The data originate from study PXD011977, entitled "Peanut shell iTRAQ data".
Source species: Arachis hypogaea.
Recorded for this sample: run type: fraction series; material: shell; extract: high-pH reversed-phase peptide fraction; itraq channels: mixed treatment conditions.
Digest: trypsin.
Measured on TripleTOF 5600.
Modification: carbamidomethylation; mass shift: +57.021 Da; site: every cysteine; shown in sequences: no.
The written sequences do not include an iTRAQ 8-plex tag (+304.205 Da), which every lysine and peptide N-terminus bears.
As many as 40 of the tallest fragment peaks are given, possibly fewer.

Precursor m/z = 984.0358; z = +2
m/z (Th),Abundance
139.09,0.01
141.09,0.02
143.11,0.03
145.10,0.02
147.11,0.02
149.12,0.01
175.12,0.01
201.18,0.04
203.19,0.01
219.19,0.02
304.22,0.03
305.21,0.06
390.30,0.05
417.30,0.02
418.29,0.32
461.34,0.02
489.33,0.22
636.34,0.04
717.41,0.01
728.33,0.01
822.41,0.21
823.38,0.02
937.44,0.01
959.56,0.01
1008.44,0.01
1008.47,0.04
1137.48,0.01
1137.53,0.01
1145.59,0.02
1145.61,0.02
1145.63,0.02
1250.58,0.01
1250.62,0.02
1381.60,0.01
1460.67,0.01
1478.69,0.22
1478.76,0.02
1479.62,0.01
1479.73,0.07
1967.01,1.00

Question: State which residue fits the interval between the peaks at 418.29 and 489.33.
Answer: gap=71.04; residue=alanine (A); residue mass=71.04

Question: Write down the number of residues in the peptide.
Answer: 15 amino acid residues.

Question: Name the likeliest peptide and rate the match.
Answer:
1) IAPMLEADGELFNSR 99%

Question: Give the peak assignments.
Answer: y1 at 175.12, y5 at 636.34, y7 at 822.41, y8 at 937.44, y9 at 1008.47, y10 at 1137.53, y11 at 1250.62, y13 at 1478.69, b1 at 418.29, b2 at 489.33, b6 at 959.56, b8 at 1145.61, y13-H2O at 1460.67, a1 at 390.30, a2 at 461.34, parent at 1967.01, whole tag at 305.21

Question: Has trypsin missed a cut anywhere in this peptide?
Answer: No missed sites.

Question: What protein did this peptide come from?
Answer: 5'-nucleotidase domain-containing protein (Ahy_A01g000554, A0A445EKR7), residues 550 to 564.

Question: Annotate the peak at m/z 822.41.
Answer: m/z 822.41 = y7; the last 7 residues (GELFNSR), charge 1+.

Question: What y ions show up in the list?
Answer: y1, y5, y7, y8, y9, y10, y11 and y13.